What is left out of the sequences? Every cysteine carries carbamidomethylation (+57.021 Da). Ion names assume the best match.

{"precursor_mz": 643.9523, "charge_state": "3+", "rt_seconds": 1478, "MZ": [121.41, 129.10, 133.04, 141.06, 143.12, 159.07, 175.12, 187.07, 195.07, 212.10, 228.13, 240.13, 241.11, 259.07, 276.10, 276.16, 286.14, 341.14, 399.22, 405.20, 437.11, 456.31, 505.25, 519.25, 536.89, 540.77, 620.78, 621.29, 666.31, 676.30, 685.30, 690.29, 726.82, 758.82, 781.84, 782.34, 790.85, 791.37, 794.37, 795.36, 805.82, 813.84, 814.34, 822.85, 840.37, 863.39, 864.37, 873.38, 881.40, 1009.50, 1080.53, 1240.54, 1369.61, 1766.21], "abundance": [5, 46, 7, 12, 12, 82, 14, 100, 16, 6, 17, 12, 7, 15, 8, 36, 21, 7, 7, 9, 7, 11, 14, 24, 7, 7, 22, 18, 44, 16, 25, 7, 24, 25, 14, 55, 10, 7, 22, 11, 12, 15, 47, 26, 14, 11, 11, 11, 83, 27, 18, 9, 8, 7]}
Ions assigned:
| m/z | ion |
|---|---|
| 175.12 | y1+ |
| 276.16 | y2+ |
| 405.20 | y3+ |
| 519.25 | y4+ |
| 666.31 | y5+ |
| 794.37 | y6+ |
| 881.40 | y7+ |
| 1009.50 | y8+ |
| 505.25 | y8++ |
| 1080.53 | y9+ |
| 540.77 | y9++ |
| 1240.54 | y10+ |
| 620.78 | y10++ |
| 1369.61 | y11+ |
| 685.30 | y11++ |
| 758.82 | y12++ |
| 822.85 | y13++ |
| 187.07 | b2+ |
| 286.14 | b3+ |
| 863.39 | y7-H2O+ |
| 864.37 | y7-NH3+ |
| 676.30 | y11-H2O++ |
| 726.82 | y12-CH4SO++ |
| 790.85 | y13-CH4SO++ |
| 813.84 | y13-H2O++ |
| 814.34 | y13-NH3++ |
| 159.07 | a2+ |
| 228.13 | internal VQ |
| 276.10 | internal QM[+15.9949] |
| 437.11 | internal M[+15.9949]EC |
| 133.04 | imm(C(cam)) |
Interpretation: DAVQM[+15.9949]ECAKSQFNETR
Confidence: 0.99
Modified residues: oxidation on M5
Elemental formula: C77H124N24O30S2
Bond coverage: 14 of 15
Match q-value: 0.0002
Residues the ladder does not order: D1-A2

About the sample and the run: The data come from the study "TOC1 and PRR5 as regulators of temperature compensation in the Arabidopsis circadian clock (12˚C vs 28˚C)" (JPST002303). Organism(s): Arabidopsis thaliana. Protease used: trypsin. Run on Orbitrap Exploris 480, fragmented with HCD.